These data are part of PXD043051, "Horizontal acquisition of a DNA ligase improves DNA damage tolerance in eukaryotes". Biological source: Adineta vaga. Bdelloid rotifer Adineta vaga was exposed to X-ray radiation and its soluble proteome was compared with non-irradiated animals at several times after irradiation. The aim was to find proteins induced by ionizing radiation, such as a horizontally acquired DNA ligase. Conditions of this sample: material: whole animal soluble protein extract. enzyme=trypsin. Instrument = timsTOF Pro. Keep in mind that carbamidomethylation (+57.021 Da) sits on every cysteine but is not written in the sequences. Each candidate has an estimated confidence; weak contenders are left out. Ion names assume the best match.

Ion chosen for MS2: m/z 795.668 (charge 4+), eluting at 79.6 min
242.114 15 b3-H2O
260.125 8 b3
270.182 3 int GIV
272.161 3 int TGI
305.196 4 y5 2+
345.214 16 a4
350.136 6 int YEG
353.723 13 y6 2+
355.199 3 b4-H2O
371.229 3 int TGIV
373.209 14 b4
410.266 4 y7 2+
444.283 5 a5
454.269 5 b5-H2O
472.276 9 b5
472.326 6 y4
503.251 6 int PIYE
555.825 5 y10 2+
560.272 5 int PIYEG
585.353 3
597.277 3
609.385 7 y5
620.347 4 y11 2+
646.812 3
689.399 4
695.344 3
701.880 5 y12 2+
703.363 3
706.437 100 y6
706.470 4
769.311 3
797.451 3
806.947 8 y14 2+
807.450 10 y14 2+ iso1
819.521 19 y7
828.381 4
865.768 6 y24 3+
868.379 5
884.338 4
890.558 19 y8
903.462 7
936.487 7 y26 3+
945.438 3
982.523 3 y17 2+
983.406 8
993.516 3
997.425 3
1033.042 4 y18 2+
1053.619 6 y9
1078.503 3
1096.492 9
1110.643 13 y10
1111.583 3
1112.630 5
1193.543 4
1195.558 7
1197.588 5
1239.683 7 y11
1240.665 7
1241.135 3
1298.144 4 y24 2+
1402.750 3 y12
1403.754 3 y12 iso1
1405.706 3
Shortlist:
  TTGIVLDSGDGVTHDVPIYEGYALPHAILR (99%)
Modifications: none
Calculated monoisotopic mass: 3178.6299 Da
Bond coverage: 16 of 29
Observed mass: 3178.643 Da